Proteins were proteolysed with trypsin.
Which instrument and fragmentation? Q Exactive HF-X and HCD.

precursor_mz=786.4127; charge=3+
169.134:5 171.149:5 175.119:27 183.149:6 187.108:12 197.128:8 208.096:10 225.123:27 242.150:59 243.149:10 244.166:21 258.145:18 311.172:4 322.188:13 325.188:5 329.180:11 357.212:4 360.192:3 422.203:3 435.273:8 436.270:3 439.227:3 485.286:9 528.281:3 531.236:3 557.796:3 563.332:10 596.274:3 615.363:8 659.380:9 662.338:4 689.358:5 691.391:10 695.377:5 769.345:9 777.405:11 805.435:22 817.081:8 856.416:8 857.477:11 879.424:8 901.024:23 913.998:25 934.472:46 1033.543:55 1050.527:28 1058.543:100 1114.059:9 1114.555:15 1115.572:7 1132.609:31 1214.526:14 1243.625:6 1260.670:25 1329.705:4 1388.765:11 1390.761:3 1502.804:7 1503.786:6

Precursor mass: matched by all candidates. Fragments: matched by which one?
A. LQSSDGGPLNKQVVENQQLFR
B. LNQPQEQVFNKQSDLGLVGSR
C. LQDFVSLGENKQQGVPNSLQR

Candidate A: LQSSDGGPLNKQVVENQQLFR. The b and y ion matches total 17 for A, 1 for B and 3 for C.

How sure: near certain
Peak labels:
mz,ion
175.12,y(1)+
225.12,b(2)-NH3+
242.15,b(2)+
311.17,b(3)-H2O+
322.19,y(2)+
325.19,internal PLN
329.18,b(3)+
435.27,y(3)+
531.24,b(5)+
557.80,y(9)-H2O++
563.33,y(4)+
691.39,y(5)+
805.44,y(6)+
914.00,y(16)++
934.47,y(7)+
1033.54,y(8)+
1058.54,y(19)++
1114.06,y(20)-NH3++
1114.56,y(20)-NH3++ 13C
1115.57,y(9)-NH3+
1132.61,y(9)+
1260.67,y(10)+
1388.77,y(11)+
1502.80,y(12)+